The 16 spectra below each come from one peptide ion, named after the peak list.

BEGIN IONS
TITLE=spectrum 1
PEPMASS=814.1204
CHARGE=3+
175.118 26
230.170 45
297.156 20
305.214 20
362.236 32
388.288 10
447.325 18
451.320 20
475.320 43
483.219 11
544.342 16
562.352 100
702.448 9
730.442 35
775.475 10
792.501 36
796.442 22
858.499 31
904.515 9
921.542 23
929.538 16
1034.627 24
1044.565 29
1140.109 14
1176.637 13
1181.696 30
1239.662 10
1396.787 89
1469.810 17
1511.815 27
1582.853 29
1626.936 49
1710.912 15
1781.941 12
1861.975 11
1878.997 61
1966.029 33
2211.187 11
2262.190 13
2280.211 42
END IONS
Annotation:
m/z 562.352: b3
m/z 1396.787: y9
m/z 1878.997: y14
m/z 475.320: b2
m/z 792.501: y4
m/z 730.442: b5
m/z 1966.029: y15
m/z 362.236: b1
m/z 858.499: b6
m/z 1181.696: y7
m/z 1044.565: b8
m/z 1582.853: y11
m/z 1511.815: y10
m/z 175.118: y1
m/z 1034.627: y6
m/z 921.542: y5
m/z 305.214: intact tag
m/z 297.156: internal PAQ
m/z 447.325: a2
m/z 929.538: b7
m/z 544.342: b3-H2O
m/z 1710.912: y12
m/z 1781.941: y13
m/z 483.219: internal PAQAD
m/z 1861.975: y14-NH3
m/z 775.475: y4-NH3
m/z 904.515: y5-NH3
m/z 702.448: a5
Best candidate: [+304.2071]-GLSPAQADSQFLENAK[+304.2071]R (confidence 0.99)

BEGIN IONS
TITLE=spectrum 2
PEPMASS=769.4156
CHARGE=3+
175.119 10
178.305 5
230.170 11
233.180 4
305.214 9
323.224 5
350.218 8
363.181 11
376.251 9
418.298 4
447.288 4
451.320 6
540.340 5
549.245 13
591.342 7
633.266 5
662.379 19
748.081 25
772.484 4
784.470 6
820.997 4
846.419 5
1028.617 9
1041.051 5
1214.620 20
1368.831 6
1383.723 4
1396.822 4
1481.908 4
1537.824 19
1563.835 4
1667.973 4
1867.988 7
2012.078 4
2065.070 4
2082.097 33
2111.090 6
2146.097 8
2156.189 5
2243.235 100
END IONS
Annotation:
m/z 748.081: precursor-CH4SO+++
m/z 1214.620: y12-CH4SO
m/z 662.379: b5
m/z 363.181: y3
m/z 175.119: y1
m/z 376.251: b1
m/z 305.214: intact tag
m/z 1028.617: b8
m/z 591.342: b4
m/z 1368.831: a12
m/z 846.419: y8-CH4SO
m/z 1667.973: b15
m/z 1396.822: b12
m/z 447.288: b2
Best candidate: [+304.2071]-AASGAPLRPATVLGTM[+15.9949]EMGR (confidence 0.85); alternatively another sequence or form (confidence 0.15)

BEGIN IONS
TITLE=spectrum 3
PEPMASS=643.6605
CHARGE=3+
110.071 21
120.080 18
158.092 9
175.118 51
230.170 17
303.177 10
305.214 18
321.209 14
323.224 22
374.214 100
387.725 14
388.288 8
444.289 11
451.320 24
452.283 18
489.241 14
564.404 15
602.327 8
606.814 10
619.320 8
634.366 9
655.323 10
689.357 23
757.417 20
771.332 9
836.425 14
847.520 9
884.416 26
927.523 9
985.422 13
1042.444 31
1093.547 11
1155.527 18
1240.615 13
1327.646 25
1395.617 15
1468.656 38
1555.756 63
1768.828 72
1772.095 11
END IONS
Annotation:
m/z 374.214: y3
m/z 1555.756: b11
m/z 175.118: y1
m/z 1468.656: y13
m/z 1042.444: y9
m/z 1327.646: b9
m/z 689.357: y6
m/z 757.417: b4-NH3
m/z 120.080: imm(F)
m/z 1155.527: y10
m/z 305.214: intact tag
m/z 836.425: y7
m/z 387.725: b4++
m/z 489.241: y4
m/z 1240.615: b8
m/z 985.422: y8
m/z 1093.547: b7
m/z 655.323: b9-H2O++
m/z 303.177: y2
m/z 927.523: b6-NH3
m/z 158.092: y1-NH3
m/z 602.327: y5
Best candidate: [+304.2071]-RPSELGC[+45.9877]FSLDAQR (confidence 0.90)

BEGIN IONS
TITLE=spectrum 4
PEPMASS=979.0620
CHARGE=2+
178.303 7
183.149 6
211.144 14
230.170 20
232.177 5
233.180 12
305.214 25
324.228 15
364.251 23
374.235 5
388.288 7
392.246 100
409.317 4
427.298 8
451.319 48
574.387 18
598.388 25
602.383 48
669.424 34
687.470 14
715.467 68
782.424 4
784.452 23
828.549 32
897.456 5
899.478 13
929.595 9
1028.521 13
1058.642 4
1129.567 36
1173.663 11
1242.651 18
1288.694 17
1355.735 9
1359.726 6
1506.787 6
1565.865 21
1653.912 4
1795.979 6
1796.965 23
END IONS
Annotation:
m/z 392.246: b1
m/z 715.467: b4
m/z 451.319: y1
m/z 602.383: b3
m/z 1129.567: y7
m/z 669.424: y3
m/z 828.549: b5
m/z 598.388: y2
m/z 305.214: intact tag
m/z 364.251: a1
m/z 784.452: y4
m/z 1565.865: y11
m/z 574.387: a3
m/z 1242.651: y8
m/z 1288.694: b9
m/z 324.228: internal PLL
m/z 687.470: a4
m/z 211.144: internal PL
m/z 1028.521: y6
m/z 899.478: y5
m/z 1173.663: b8
m/z 1355.735: y9
m/z 929.595: b6
m/z 1506.787: b11
m/z 183.149: internal PL-CO
m/z 1359.726: b10
m/z 1058.642: b7
Best candidate: [+304.2071]-SPLLITEDDAFK[+304.2071] (confidence 0.99)

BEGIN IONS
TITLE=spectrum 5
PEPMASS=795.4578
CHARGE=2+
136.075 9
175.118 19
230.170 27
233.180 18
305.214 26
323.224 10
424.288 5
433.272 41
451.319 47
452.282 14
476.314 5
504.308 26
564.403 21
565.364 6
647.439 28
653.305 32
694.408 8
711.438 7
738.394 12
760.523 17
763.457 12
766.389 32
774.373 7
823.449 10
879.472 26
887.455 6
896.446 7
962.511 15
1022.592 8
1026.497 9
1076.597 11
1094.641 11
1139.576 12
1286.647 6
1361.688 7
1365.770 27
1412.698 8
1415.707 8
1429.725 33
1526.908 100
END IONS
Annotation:
m/z 451.319: y1
m/z 433.272: b1
m/z 653.305: b3
m/z 766.389: b4
m/z 647.439: y3-CH4SO
m/z 305.214: intact tag
m/z 504.308: b2
m/z 879.472: b5
m/z 564.403: y2
m/z 760.523: y4-CH4SO
m/z 962.511: b6-CH4SO
m/z 763.457: precursor-CH4SO++
m/z 738.394: a4
m/z 694.408: y3-NH3
m/z 711.438: y3
m/z 476.314: a2
Best candidate: [+304.2071]-QAC[+45.9877]ILM[+15.9949]IK[+304.2071] (confidence 0.90)

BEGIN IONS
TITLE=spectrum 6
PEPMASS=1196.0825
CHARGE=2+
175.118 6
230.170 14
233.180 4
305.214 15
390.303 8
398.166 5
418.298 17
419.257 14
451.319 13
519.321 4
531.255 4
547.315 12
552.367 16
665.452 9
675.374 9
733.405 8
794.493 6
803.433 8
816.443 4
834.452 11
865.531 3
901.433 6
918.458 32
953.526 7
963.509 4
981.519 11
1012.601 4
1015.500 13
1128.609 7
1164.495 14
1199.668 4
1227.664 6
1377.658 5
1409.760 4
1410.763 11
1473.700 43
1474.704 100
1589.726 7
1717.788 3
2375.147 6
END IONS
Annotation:
m/z 1473.700: b10
m/z 918.458: b5
m/z 305.214: intact tag
m/z 1164.495: y9
m/z 419.257: b1
m/z 547.315: b2
m/z 675.374: b3
m/z 803.433: b4
m/z 901.433: b5-NH3
m/z 175.118: y1
m/z 1227.664: b8
m/z 519.321: a2
m/z 1199.668: a8
m/z 531.255: internal PAYQA
Best candidate: [+304.2071]-NQQQDPLVC[+45.9877]PAYQAYFR (confidence 0.90)

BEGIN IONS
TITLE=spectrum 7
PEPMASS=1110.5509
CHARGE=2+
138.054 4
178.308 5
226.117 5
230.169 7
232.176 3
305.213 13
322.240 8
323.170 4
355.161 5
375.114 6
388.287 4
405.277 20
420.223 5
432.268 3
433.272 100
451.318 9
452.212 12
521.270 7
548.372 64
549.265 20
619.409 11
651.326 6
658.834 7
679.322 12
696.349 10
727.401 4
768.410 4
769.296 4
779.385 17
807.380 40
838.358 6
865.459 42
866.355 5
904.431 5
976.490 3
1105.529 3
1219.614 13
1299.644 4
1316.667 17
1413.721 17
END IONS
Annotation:
m/z 433.272: b1
m/z 548.372: y2
m/z 865.459: y5
m/z 807.380: b4
m/z 405.277: a1
m/z 549.265: internal PPPQE
m/z 1413.721: y10
m/z 1316.667: y9
m/z 779.385: a4
m/z 1219.614: y8
m/z 305.213: intact tag
m/z 452.212: internal PPQE
m/z 679.322: b3
m/z 619.409: y3
m/z 451.318: y1
m/z 658.834: y9++
m/z 375.114: internal PC[+45.9877]Q
m/z 651.326: a3
m/z 355.161: internal PQE
m/z 226.117: internal QP
m/z 420.223: internal QPPP
m/z 904.431: b5
m/z 323.170: internal QPP
m/z 1299.644: y9-NH3
m/z 768.410: y4
m/z 1105.529: y7-NH3
m/z 976.490: y6-H2O
Best candidate: [+304.2071]-QPC[+45.9877]QPPPQEPC[+45.9877]APK[+304.2071] (confidence 0.90)

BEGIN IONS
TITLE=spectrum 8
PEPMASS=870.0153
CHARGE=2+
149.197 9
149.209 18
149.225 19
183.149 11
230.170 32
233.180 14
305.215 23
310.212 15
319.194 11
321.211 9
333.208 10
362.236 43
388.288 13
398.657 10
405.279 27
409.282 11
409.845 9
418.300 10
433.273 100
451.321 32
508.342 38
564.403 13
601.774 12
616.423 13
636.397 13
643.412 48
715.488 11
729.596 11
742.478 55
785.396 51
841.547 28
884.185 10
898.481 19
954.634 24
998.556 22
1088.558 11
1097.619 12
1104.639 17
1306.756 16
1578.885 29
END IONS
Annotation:
m/z 433.273: b2
m/z 742.478: b5
m/z 785.396: y4
m/z 643.412: b4
m/z 362.236: b1
m/z 508.342: y2
m/z 451.321: y1
m/z 841.547: b6
m/z 405.279: a2
m/z 954.634: b7
m/z 305.215: intact tag
m/z 898.481: y5
m/z 1306.756: y9
m/z 310.212: internal PLV
m/z 636.397: y3
m/z 409.282: internal PLVV
Best candidate: [+304.2071]-GAPLVVIC[+45.9877]QGK[+304.2071] (confidence 0.90)

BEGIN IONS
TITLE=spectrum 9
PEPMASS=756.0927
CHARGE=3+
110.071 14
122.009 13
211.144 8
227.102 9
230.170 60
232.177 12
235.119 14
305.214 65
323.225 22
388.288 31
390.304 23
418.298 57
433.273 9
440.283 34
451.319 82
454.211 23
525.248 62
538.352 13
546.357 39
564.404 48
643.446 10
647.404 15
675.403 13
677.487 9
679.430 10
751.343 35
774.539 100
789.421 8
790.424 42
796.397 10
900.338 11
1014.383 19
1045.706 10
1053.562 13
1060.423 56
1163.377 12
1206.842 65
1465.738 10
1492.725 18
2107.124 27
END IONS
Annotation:
m/z 774.539: y4
m/z 451.319: y1
m/z 1206.842: y5
m/z 305.214: intact tag
m/z 418.298: b1
m/z 1060.423: b6
m/z 564.404: y2
m/z 546.357: b2
m/z 390.304: a1
m/z 1492.725: b7
m/z 647.404: b3
m/z 796.397: b4
m/z 643.446: internal K[+304.2071]PL
m/z 677.487: y3
m/z 211.144: internal PL
Best candidate: [+304.2071]-LQTC[+45.9877]C[+45.9877]DK[+304.2071]PLLK[+304.2071] (confidence 0.90)

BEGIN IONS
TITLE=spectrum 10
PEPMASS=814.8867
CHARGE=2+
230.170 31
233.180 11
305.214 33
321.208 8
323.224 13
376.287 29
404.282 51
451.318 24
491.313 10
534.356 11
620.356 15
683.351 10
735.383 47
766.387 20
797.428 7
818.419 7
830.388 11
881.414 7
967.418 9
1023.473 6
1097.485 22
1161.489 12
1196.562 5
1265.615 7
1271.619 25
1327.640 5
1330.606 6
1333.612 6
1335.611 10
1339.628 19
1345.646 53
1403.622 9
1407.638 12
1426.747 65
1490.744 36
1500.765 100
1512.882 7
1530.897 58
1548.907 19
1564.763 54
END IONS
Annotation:
m/z 404.282: b1
m/z 735.383: b4
m/z 305.214: intact tag
m/z 376.287: a1
m/z 451.318: y1
m/z 620.356: b3
m/z 1161.489: y7-CH4SO
m/z 830.388: y4-CH4SO
m/z 534.356: y2-CH4SO
m/z 491.313: b2
m/z 683.351: y3-CH4SO
m/z 967.418: b6-CH4SO
m/z 818.419: b5-CH4SO
Best candidate: [+304.2071]-VSEDM[+15.9949]C[+45.9877]M[+15.9949]K[+304.2071] (confidence 0.90)

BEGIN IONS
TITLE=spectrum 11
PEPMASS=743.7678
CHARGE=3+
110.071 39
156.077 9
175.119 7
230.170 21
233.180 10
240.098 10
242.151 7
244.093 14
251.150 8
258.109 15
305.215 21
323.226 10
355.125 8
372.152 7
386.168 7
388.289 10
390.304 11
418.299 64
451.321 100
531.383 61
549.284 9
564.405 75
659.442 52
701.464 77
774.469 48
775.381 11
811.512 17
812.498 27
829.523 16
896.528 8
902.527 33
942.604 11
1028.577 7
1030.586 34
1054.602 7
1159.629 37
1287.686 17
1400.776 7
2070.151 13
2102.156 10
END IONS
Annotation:
m/z 451.321: y1
m/z 701.464: y3
m/z 564.405: y2
m/z 418.299: b1
m/z 531.383: b2
m/z 659.442: b3
m/z 774.469: b4
m/z 110.071: imm(H)
m/z 1159.629: b7
m/z 1030.586: b6
m/z 902.527: b5
m/z 812.498: y4-NH3
m/z 305.215: intact tag
m/z 1287.686: b8
m/z 811.512: y4-H2O
m/z 829.523: y4
m/z 258.109: internal QE
m/z 244.093: internal QD
m/z 942.604: y5
m/z 390.304: a1
m/z 240.098: internal QE-H2O
m/z 251.150: internal HL
m/z 242.151: internal IQ
m/z 1400.776: b9
m/z 386.168: internal QQE
m/z 372.152: internal QDQ
Best candidate: [+304.2071]-LIQDQQEQIQHLK[+304.2071] (confidence 0.99)

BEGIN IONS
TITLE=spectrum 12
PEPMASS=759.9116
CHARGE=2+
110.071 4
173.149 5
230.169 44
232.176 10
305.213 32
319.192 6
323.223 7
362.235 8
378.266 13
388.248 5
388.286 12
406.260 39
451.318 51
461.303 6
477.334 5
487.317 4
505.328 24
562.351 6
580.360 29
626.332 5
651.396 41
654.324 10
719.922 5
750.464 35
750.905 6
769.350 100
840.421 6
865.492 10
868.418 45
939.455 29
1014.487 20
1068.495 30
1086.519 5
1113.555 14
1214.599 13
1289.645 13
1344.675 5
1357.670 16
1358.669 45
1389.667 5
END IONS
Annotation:
m/z 769.350: b4
m/z 451.318: y1
m/z 868.418: b5
m/z 651.396: y3
m/z 406.260: b1
m/z 750.464: y4
m/z 305.213: intact tag
m/z 1068.495: b7
m/z 580.360: y2
m/z 939.455: b6
m/z 505.328: b2
m/z 1014.487: y6
m/z 1113.555: y7
m/z 378.266: a1
m/z 654.324: b3
m/z 865.492: y5
m/z 750.905: precursor-H2O++
m/z 840.421: a5
m/z 562.351: y2-H2O
m/z 477.334: a2
m/z 626.332: a3
m/z 487.317: b2-H2O
Best candidate: [+304.2071]-TVC[+45.9877]DVAEK[+304.2071] (confidence 0.90)

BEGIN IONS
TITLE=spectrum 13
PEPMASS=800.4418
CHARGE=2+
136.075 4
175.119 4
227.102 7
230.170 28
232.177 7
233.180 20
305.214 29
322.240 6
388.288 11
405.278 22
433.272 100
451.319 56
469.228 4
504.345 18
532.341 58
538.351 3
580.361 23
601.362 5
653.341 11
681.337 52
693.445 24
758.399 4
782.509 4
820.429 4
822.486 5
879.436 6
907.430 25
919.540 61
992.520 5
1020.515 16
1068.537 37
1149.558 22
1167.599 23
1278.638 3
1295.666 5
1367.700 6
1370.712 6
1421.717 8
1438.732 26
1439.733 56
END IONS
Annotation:
m/z 433.272: b1
m/z 919.540: y5
m/z 532.341: b2
m/z 451.319: y1
m/z 681.337: b3
m/z 1068.537: y6
m/z 305.214: intact tag
m/z 907.430: b5
m/z 693.445: y3
m/z 1167.599: y7
m/z 580.361: y2
m/z 1149.558: b7
m/z 405.278: a1
m/z 504.345: a2
m/z 1020.515: b6
m/z 653.341: a3
m/z 227.102: internal PE
m/z 879.436: a5
m/z 992.520: a6
m/z 822.486: y4
m/z 469.228: internal PELE
Best candidate: [+304.2071]-QVC[+45.9877]PELEK[+304.2071] (confidence 0.90)

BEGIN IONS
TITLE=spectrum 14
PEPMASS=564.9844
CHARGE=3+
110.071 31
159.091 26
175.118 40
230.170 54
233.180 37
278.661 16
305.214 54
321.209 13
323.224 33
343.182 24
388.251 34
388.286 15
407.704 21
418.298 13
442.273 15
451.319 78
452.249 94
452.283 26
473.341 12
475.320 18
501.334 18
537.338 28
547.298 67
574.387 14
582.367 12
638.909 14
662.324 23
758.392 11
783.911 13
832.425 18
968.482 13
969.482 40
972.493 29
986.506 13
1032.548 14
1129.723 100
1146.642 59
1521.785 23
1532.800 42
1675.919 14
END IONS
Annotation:
m/z 547.298: y4
m/z 1146.642: b8
m/z 305.214: intact tag
m/z 175.118: y1
m/z 159.091: imm(W)
m/z 662.324: y5
m/z 832.425: y7
m/z 1032.548: y9
Best candidate: [+304.2071]-RAESLAVDWVSR (confidence 0.90)

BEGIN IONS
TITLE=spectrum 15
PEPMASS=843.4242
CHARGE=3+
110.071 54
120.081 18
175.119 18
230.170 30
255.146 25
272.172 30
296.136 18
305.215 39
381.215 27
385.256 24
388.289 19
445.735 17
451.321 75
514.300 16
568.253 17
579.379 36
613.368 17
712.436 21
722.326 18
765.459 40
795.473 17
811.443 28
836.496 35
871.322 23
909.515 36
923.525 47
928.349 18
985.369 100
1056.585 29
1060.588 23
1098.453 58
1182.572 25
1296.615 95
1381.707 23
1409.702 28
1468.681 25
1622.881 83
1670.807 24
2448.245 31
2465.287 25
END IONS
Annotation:
m/z 985.369: b8
m/z 451.321: y1
m/z 1098.453: b9
m/z 110.071: imm(H)
m/z 923.525: y5
m/z 765.459: y3
m/z 305.215: intact tag
m/z 579.379: y2
m/z 836.496: y4
m/z 1468.681: b13
m/z 1060.588: y6
m/z 871.322: b6
m/z 722.326: b5
m/z 296.136: internal AHS
m/z 928.349: b7
m/z 568.253: b3
Best candidate: [+304.2071]-C[+45.9877]GGPGC[+45.9877]GGLVTVAHSAWQK[+304.2071] (confidence 0.90)

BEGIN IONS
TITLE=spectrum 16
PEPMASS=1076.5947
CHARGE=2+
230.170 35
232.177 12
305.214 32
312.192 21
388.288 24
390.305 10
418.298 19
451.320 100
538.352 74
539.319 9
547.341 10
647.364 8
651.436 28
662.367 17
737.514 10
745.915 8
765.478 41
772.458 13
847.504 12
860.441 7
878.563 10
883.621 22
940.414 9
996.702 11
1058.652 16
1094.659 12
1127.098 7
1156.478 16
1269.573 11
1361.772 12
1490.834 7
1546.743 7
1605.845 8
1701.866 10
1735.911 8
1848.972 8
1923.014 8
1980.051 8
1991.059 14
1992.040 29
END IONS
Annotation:
m/z 451.320: y1
m/z 305.214: intact tag
m/z 883.621: y2
m/z 418.298: b1
m/z 662.367: b3
m/z 1156.478: b7
m/z 1361.772: y6
m/z 1269.573: b8
m/z 996.702: y3
m/z 1701.866: b9
m/z 390.305: a1
m/z 547.341: b2
m/z 940.414: b5
m/z 1605.845: y8
m/z 745.915: y7++
m/z 1490.834: y7
Best candidate: [+304.2071]-LEDEC[+45.9877]SELK[+304.2071]K[+304.2071] (confidence 0.90)

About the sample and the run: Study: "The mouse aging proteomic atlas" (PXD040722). organism=Mus musculus. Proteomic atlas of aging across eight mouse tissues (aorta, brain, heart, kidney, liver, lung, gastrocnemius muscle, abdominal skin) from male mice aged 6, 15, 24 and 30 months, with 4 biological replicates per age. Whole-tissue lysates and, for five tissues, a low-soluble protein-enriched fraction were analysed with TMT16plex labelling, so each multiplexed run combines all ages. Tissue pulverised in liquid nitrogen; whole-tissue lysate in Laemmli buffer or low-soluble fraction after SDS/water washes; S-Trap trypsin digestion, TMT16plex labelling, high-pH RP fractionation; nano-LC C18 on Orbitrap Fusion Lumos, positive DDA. Enzymatic digestion was performed using trypsin. For these measurements the instrument was Orbitrap Fusion Lumos.